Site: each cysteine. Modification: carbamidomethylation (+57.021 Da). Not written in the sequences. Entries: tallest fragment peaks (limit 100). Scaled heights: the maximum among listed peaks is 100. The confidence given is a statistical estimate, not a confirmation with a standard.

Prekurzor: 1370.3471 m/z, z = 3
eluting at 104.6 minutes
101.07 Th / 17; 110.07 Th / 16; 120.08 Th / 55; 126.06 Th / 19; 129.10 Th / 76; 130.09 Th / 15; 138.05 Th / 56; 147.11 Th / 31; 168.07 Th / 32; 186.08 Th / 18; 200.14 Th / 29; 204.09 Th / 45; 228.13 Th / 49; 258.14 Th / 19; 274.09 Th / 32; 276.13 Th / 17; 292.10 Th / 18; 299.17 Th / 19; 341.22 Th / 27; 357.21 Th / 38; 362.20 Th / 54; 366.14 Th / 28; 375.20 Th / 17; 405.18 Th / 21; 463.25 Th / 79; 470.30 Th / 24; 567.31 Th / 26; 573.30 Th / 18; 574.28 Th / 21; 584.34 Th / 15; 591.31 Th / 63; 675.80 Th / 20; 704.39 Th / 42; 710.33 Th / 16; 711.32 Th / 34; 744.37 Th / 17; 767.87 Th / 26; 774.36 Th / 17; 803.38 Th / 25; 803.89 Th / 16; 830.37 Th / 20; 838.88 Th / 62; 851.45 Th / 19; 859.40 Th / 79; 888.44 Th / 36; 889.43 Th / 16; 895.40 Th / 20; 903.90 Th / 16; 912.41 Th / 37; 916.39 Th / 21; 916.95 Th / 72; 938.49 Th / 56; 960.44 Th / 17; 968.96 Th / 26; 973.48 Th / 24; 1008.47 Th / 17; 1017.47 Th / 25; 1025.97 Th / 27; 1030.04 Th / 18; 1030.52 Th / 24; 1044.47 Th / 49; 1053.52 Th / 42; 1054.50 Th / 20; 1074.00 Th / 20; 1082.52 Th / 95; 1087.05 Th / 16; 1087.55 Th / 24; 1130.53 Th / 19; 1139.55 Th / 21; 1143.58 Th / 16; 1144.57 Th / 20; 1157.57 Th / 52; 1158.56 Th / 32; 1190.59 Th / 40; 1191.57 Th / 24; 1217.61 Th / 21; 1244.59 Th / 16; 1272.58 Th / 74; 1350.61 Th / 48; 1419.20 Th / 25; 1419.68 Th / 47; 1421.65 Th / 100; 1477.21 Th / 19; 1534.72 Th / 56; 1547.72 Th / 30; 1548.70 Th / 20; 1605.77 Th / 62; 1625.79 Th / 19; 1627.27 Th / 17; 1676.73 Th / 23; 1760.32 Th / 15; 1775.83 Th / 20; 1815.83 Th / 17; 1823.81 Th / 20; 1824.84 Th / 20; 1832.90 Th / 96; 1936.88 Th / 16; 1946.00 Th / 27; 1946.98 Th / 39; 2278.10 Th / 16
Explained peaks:
  1421.65 y12
  1832.90 y17
  1082.52 b18^2
  463.25 y4
  859.40 b7
  129.10 y1-H2O
  1272.58 b11
  916.95 y17^2
  591.31 y5
  1605.77 y14
  838.88 b14^2
  938.49 y8
  1534.72 y13
  120.08 Imm-F
  362.20 y3
  1157.57 b10
  1044.47 b9
  228.13 int. LN
  1350.61 y11
  1419.68 b12
  1053.52 y9
  704.39 y6
  1190.59 y10
  357.21 b3
  912.41 b15^2
  888.44 y16^2
  711.32 y12^2
  1158.56 b20-H2O^2
  147.11 y1
  1547.72 b13
  200.14 int. LN-CO
  1946.00 y18
  341.22 int. LNL
  1025.97 b17^2
  968.96 b16^2
  767.87 y13^2
  567.31 b5-NH3
  803.38 y14^2
  1017.47 b17-NH3^2
  1419.20 y25^2
  470.30 b4
  1087.55 y20^2 13C
  973.48 y18^2
  1676.73 b14
  405.18 int. FQE
  1139.55 b10-H2O
  574.28 y5-NH3
  830.37 b14-NH3^2
  1823.81 b15
  1074.00 b18-NH3^2
  675.80 y11^2
  1625.79 y29^2
  851.45 y7
  299.17 int. GQL
  1130.53 b19-NH3^2
  258.14 y2-NH3
  573.30 y5-H2O
  1030.04 y19^2
  960.44 b16-NH3^2
  101.07 Imm-Q
  744.37 b6
  375.20 int. FLN
  276.13 int. FQ
  774.36 b13^2
  1244.59 a11
  110.07 Imm-H
  1143.58 y21^2
  1087.05 y20^2
  1936.88 b16
  903.90 b15-NH3^2
  710.33 b12^2
  130.09 y1-NH3
  584.34 b5
Best match: KLDLNCDGQLDFQEFLNLIGGLAIACHDSFIQTSQK
Certainty: 99%
Modified residues: only the fixed ones
Formula: C180H282N48O58S2
Precursor mass error: +3.9 ppm
Intensity explained: 80%
Source protein: Protein S100-A11 (S100a11, P50543)
Location: 61-96
Precursor neutral mass: 4108.019 Da

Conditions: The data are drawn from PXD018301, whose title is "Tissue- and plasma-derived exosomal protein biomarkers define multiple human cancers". The study's record names Homo sapiens and Mus musculus. The enzyme used for digestion was trypsin. The fragmentation method was HCD.